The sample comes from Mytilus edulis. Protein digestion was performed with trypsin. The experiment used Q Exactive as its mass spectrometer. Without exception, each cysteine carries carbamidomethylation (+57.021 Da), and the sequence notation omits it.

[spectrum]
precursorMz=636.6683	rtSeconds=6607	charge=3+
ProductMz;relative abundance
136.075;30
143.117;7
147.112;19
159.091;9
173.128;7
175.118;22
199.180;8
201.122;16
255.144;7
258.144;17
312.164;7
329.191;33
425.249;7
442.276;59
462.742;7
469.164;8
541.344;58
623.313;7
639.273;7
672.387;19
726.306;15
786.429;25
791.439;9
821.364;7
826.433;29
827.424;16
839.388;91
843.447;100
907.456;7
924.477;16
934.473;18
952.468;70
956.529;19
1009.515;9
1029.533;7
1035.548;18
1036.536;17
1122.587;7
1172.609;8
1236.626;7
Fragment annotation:
175.118: y1 +R
329.191: y3 +GP
442.276: y4 +L
541.344: y5 +V
672.387: y6 +M
786.429: y7 +N
843.447: y8 +G
956.529: y9 +I
201.122: b2 +LS
258.144: b3 +G
623.313: b6 +LHD
312.164: b6^2+
839.388: b8 +TD
952.468: b9 +I
1122.587: b11 +IG
1236.626: b12 +N
255.144: y2-NH3
425.249: y4-NH3
826.433: y8-NH3
173.128: a2
924.477: a9
469.164: internal HDTD
Suggested sequence: LSGLHDTDIIGNMVLGPR [90%]
Chemical formula: C82H138N24O26S | Monoisotopic mass: 1906.9935 Da | Intensity explained: 74% | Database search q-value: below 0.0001 | From protein: Rhotekin (MEDL_16656, A0A8S3R4T3) | Protein positions: 310-327 | Organism: Mytilus edulis | Residues whose order the peaks leave open: L1-S2, L4-D6, T7-D8, G16-P17